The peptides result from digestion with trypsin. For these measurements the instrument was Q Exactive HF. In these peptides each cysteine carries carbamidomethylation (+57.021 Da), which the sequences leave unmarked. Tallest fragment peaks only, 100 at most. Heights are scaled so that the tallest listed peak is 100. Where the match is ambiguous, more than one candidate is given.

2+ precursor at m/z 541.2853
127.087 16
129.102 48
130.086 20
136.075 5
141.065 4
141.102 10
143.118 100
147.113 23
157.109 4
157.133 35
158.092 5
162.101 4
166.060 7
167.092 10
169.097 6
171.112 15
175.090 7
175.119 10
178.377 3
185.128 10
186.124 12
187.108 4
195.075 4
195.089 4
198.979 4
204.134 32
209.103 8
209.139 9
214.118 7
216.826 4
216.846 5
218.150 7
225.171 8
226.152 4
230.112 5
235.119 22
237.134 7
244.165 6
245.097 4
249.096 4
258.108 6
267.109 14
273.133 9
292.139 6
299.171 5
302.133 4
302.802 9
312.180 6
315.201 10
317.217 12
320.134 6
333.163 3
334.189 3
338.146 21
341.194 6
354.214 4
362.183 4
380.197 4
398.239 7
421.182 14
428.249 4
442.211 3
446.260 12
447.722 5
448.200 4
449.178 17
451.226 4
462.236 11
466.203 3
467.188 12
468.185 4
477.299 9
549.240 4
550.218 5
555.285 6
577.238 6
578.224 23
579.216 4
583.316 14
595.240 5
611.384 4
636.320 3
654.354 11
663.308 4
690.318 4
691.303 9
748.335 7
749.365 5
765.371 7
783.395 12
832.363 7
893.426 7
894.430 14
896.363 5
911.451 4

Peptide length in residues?
Length: 10 residues.

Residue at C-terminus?
K (lysine).

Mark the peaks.
y1-H2O+ 129.10
y1-NH3+ 130.09
a2+ 143.12
y1+ 147.11
b2+ 171.11
y2-H2O+ 186.12
y2-NH3+ 187.11
y2+ 204.13
b3+ 299.17
y3+ 317.22
int(EAH-H2O) 320.13
int(EAH) 338.15
y4-H2O+ 428.25
y4+ 446.26
y8-NH3++ 447.72
int(AHEL) 451.23
int(QEAH) 466.20
int(EAHE) 467.19
y5+ 583.32
y6+ 654.35
y7+ 783.40
y8-NH3+ 894.43
y8+ 911.45

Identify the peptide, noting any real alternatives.
GIQEAHELGK
Confidence in the match: 0.99